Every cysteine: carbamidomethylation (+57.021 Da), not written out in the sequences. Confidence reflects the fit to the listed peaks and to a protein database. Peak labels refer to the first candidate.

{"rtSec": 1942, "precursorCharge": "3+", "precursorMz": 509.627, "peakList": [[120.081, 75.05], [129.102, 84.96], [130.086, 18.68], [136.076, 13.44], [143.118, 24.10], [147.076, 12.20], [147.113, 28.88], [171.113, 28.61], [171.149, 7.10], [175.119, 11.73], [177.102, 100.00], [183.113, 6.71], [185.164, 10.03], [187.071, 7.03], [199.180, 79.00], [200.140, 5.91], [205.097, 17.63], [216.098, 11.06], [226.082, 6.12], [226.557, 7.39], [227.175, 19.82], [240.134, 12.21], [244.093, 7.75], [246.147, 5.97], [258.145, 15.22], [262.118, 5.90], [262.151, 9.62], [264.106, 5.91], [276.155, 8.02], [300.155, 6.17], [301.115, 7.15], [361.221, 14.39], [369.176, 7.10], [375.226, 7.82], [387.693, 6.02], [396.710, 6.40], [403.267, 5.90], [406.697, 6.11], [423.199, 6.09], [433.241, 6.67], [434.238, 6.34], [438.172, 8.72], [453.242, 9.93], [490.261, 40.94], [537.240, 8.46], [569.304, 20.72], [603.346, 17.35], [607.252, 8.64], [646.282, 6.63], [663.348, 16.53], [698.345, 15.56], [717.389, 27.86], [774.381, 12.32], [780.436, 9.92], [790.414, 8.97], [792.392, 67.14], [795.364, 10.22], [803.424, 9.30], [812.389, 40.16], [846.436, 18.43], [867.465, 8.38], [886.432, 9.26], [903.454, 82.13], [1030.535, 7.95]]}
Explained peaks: y1 (147.113); y5 (433.241); y8 (780.436); y9 (867.465); y9++ (434.238); y10 (1030.535); b2 (171.113); y1-H2O (129.102); y1-NH3 (130.086); y2-H2O (200.140); y3-NH3 (258.145); a2 (143.118); imm(Y) (136.076)
Hits:
* GLKVVYSPLHGTGAK, probability 90%
Formula: C70H115N19O19
Theoretical neutral mass: 1525.8617 Da
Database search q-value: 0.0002
From protein: Phosphomannomutase (Ferpe_0261, H9UA64)
Position in protein: 170-184
Species: Fervidobacterium pennivorans

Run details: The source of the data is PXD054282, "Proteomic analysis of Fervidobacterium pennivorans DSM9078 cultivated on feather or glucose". Organism: Fervidobacterium pennivorans DSM 9078. Sample details: strain: DSM 9078; genome: CP003260. The protease here was trypsin. The measurements were made on Orbitrap Exploris 480.